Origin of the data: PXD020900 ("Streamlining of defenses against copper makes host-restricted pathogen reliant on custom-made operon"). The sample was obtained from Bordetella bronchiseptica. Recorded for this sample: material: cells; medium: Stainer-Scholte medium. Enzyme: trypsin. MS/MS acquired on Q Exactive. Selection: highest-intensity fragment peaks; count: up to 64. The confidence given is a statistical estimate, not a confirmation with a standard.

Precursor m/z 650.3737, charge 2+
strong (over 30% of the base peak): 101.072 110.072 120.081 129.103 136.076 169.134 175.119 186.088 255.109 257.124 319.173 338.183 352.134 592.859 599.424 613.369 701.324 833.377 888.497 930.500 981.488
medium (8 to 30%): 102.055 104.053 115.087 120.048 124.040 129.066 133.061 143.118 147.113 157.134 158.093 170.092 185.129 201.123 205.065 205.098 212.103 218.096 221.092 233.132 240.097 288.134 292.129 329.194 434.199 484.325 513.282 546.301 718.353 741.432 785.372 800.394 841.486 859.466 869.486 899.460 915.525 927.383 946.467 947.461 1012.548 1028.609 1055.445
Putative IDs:
1) DRLNSDVVLIR, high
Mods: none | Formula: C55H98N18O18 | Error: +1.7 ppm | Matched intensity: 19% | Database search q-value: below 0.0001 | Species: Bordetella bronchiseptica | Measured neutral mass: 1298.733 Da
Identified fragments: {"y1": 175.119, "y10^2": 592.859, "b2-NH3": 255.109, "b6": 701.324, "y5": 599.424, "y1-NH3": 158.093, "b7": 800.394, "y8": 915.525, "b8": 899.460, "b9": 1012.548, "y9": 1028.609}
Probable second peptide in the scan: GQALAAELAATGAR (2+, m/z 650.35): b2 186.088, b3 257.124, y6 546.301, y9 859.466, y10 930.500